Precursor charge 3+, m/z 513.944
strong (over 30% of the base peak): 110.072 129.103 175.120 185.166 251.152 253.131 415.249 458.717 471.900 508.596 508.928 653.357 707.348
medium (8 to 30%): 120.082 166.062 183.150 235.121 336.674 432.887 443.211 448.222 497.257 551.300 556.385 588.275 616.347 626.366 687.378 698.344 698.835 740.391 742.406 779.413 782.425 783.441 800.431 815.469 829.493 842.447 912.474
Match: unknown

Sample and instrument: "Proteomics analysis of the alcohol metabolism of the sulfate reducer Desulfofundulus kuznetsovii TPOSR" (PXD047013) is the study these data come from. Species sampled: Desulfofundulus sp. TPOSR. The sample: strain: TPOSR (DSM 110707); genome: GCF_011393055.1; material: cells; treatment: lactate (20 mM) as electron donor; time: mid-exponential phase. Digestion protease: trypsin. MS2 spectra: HCD, acquired on Orbitrap Exploris 480.